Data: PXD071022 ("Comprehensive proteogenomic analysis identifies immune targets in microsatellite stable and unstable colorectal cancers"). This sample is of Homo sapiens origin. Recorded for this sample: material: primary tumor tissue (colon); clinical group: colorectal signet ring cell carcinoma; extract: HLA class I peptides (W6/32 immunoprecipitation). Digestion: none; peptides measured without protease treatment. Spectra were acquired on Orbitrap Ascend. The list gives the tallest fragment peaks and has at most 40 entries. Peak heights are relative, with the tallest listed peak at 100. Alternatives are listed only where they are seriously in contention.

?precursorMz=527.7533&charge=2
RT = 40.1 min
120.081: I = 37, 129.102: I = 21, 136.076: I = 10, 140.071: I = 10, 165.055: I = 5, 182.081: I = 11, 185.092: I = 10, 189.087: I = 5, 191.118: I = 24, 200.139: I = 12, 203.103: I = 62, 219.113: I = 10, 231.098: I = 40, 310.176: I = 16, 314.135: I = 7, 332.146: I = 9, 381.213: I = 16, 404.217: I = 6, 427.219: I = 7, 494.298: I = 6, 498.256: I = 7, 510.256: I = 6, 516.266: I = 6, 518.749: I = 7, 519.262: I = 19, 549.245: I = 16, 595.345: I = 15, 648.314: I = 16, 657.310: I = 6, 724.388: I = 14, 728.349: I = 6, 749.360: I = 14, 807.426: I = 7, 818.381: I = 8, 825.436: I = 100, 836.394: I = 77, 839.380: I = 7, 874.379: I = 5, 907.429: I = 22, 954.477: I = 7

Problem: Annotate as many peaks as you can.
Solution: 549.25: y4 | 648.31: y5 +V | 749.36: y6 +T | 836.39: y7 +S | 907.43: y8 +A | 219.11: b2 +FA | 818.38: y7-H2O | 191.12: a2 | 518.75: p-H2O^2 | 120.08: immonium F

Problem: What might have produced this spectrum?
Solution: {"FASTVNREM": "almost certain"}
Probable second peptide in the scan: TETETIAKY (2+, m/z 528.27): 182.08: y1 | 231.10: b2 | 310.18: y2 | 332.15: b3 | 381.21: y3 | 494.30: y4 | 595.35: y5 | 724.39: y6 | 825.44: y7 | 954.48: y8